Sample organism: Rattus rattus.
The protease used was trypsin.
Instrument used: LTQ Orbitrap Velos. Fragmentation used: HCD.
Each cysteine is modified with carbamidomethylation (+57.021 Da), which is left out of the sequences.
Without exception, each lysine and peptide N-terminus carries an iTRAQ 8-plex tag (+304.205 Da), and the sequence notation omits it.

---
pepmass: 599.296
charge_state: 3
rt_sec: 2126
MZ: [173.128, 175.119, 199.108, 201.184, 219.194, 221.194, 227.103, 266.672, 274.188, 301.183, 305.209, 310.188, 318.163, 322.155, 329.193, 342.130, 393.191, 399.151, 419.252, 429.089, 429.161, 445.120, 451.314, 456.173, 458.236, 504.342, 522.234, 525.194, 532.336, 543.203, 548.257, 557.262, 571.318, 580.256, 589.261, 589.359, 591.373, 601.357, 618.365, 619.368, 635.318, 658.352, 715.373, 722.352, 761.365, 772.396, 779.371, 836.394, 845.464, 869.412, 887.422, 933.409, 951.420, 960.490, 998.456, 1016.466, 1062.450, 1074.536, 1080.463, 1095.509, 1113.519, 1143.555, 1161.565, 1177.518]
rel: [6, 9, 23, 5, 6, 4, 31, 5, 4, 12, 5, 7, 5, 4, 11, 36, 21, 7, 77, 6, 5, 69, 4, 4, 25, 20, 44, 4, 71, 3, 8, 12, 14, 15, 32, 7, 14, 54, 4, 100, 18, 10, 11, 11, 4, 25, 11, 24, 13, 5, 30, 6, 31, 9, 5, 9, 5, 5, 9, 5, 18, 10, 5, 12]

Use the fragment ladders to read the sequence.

Precursor m/z 599.296, charge 3+, neutral mass 1794.866 Da.

The y series goes from the C-terminus, and its starting value is water plus a proton (19.018):
y1 175.119: +156.101 = R
y2 322.155: +147.036 = M(+15.99)
y3 393.191: +71.036 = A
y4 522.234: +129.043 = E
y5 635.318: +113.084 = L/I
y6 722.352: +87.034 = S
y7 779.371: +57.019 = G
y8 836.394: +57.023 = G
y9 951.420: +115.026 = D
y10 1080.463: +129.043 = E
y11 1177.518: +97.055 = P
Spacing between the final y ion and MH+: 618.36 = a gap that fits Q + W, after taking off the terminal +304.21 (order open)

Take a proton (1.007) as the start and read the b series from the N-terminus:
b1 419.252: +418.245 = N with the terminal +304.21
b2 532.336: +113.084 = L/I
b3 619.368: +87.032 = S
b5 845.464: +226.096 = a gap that fits E + P (order open)
b6 960.490: +115.026 = D
b ion 1074.536: +114.046 = possibly N, or G + G
b ion 1161.565: +87.029 = S

Peptide: NLSPEDGGSIEAM(+15.99)R | calculated mass: 1794.872 Da. The steps do not tell L from I, so the letters chosen there are not shown by the ladders.

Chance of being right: 99%
Interpreted peaks:
ion	m/z
y1	175.119
y2	322.155
y3	393.191
y4	522.234
y5	635.318
y5²⁺	318.163
y6	722.352
y7	779.371
y8	836.394
y9	951.420
y10	1080.463
y11	1177.518
y11²⁺	589.261
b1	419.252
b2	532.336
b3	619.368
b5	845.464
b6	960.490
b8	1074.536
b9	1161.565
y3-CH4SO	329.193
y4-CH4SO	458.236
y5-CH4SO	571.318
y6-CH4SO	658.352
y7-CH4SO	715.373
y7-H2O	761.365
y8-CH4SO	772.396
y9-CH4SO	887.422
y9-H2O	933.409
y10-CH4SO	1016.466
y10-H2O	1062.450
y11-CH4SO	1113.519
y11-CH4SO²⁺	557.262
y11-H2O²⁺	580.256
b3-H2O	601.357
b9-H2O	1143.555
a2	504.342
a3	591.373
int(PE-CO)	199.108
int(PE)	227.103
int(PED)	342.130
int(PEDG)	399.151
int(SPED)	429.161
int(PEDGG)	456.173
int(PEDGGS)	543.203
tag ion	305.209